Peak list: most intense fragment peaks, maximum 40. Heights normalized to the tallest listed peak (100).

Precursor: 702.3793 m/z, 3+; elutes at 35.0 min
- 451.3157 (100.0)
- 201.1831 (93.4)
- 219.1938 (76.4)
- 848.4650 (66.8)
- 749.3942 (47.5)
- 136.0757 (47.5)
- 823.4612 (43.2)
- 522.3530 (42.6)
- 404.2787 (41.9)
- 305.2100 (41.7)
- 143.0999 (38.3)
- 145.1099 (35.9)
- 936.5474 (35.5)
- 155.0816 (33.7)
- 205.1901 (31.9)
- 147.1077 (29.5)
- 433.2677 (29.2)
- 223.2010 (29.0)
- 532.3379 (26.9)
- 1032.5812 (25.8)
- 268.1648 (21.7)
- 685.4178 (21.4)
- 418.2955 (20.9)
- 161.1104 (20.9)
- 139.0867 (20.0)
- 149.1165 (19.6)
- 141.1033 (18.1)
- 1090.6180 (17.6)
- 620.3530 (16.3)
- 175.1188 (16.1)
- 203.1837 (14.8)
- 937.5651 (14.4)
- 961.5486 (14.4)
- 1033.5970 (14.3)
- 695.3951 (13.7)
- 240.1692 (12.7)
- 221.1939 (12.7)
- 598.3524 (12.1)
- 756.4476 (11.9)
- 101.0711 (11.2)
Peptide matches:
1. (+304.21)-VTDEVIAVFNDM(+15.99)K(+304.21) (0.90)
Calculated monoisotopic mass: 2104.1336 Da | Precursor mass error: -8.3 ppm | Intensity explained: 30% | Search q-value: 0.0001
Annotated peaks: {"whole tag": 305.2100, "b1": 404.2787, "y1": 451.3157, "y2": 598.3524, "b3": 620.3530, "b4": 749.3942, "b5": 848.4650, "b6": 961.5486, "b7": 1032.5812}

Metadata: The sample comes from Acanthochromis polyacanthus. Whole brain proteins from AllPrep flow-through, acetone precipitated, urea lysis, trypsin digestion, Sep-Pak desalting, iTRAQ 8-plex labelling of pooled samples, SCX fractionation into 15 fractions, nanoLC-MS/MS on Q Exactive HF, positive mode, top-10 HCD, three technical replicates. Sample conditions: material: whole brain; time: juvenile, 5 weeks old; extract: protein, tryptic peptides, SCX fractionated; mixed channels: control and elevated CO2 (short-term, long-term, inter-generational) for sensitive and tolerant parental phenotypes. The protease used was trypsin. For these measurements the instrument was Q Exactive HF.